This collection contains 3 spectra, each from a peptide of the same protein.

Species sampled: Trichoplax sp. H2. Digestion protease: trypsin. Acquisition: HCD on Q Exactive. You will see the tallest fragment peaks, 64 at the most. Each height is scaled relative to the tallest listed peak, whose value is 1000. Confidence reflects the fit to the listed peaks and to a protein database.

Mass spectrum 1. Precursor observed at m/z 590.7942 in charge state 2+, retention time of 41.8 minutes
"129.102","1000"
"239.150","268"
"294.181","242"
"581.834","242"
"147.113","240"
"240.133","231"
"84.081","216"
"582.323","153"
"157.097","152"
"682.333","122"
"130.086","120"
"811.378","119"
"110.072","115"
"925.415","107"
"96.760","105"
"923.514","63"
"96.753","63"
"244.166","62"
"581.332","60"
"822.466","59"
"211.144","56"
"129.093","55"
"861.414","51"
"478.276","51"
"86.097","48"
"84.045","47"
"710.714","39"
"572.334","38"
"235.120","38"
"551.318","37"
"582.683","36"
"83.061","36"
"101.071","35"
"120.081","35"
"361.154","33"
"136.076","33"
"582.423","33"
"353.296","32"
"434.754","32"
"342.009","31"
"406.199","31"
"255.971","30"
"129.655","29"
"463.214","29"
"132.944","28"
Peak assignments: 147.113 y1 +K, 244.166 y2 +P, 478.276 y4 +PH, 682.333 y6 +GM(+15.99), 811.378 y7 +E, 925.415 y8 +N, 463.214 y8^2+, 157.097 b2 +GV, 130.086 y1-NH3, 129.102 a2, 235.120 int(PH), 84.045 imm(E-H2O), 84.081 imm(K-NH3), 110.072 imm(H)
First choice: GVVNEGM(+15.99)PHPK
P(correct): 0.99

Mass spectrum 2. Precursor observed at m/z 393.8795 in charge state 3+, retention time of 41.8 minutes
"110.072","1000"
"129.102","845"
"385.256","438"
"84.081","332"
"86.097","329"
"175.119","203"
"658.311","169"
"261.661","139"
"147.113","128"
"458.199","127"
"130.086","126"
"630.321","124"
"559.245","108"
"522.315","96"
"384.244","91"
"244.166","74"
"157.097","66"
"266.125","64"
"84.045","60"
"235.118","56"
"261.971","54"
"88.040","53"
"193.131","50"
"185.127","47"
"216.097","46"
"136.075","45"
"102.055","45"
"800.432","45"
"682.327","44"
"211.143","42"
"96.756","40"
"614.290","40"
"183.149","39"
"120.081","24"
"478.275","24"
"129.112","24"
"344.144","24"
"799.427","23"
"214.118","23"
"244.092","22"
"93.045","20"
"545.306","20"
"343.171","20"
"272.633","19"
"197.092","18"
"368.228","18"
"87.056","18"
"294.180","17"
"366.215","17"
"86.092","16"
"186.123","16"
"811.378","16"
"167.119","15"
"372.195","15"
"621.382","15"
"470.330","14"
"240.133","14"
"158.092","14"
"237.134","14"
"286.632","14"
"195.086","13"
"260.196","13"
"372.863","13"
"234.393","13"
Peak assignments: 175.119 y1 +R, 385.256 y3 +PL, 193.131 y3^2+, 522.315 y4 +H, 261.661 y4^2+, 621.382 y5 +V, 343.171 b3 +RGE, 458.199 b4 +D, 559.245 b5 +T, 658.311 b6 +V, 158.092 y1-NH3, 368.228 y3-NH3, 129.112 a1, 630.321 a6, 183.149 int(PL-CO), 211.143 int(PL), 235.118 int(HP), 237.134 int(VH), 84.045 imm(E-H2O), 86.097 imm(L/I), 88.040 imm(D), 102.055 imm(E), 110.072 imm(H)
First choice: RGEDTVHPLR
P(correct): 0.99

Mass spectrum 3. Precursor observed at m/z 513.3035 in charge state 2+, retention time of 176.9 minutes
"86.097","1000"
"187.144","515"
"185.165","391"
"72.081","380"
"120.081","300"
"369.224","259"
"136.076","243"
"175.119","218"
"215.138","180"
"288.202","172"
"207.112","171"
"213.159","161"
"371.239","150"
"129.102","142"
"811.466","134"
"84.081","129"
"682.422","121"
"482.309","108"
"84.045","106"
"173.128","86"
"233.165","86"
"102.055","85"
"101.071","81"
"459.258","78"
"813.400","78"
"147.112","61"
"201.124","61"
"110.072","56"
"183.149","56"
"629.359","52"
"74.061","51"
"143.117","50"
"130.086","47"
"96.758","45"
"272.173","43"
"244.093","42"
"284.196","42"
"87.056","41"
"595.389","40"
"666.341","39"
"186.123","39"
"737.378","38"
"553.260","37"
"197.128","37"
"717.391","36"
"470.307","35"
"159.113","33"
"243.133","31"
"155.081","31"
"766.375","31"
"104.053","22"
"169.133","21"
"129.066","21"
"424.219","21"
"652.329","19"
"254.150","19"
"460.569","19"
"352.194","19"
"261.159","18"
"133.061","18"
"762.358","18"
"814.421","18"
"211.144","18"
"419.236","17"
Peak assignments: 175.119 y1 +R, 272.173 y2 +P, 369.224 y3 +P, 482.309 y4 +L, 595.389 y5 +L, 682.422 y6 +S, 811.466 y7 +E, 215.138 b2 +TL, 352.194 y3-NH3, 197.128 b2-H2O, 74.061 a1, 187.144 a2, 173.128 int(SL-CO), 183.149 int(LP-CO), 201.124 int(SL), 211.144 int(LP), 243.133 int(LE), 84.045 imm(E-H2O), 86.097 imm(L/I), 102.055 imm(E)
First choice: TLESLLPPR
P(correct): 0.99

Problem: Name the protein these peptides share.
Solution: Uncharacterized protein (TRIADDRAFT_63279, B3RVI5, Trichoplax adhaerens).

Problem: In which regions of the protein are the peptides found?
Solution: RGEDTVHPLR (106-115), GVVNEGMPHPK (305-315), TLESLLPPR (344-352).

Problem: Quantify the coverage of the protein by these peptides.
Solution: Covered: 30 of 400 residues = 8%.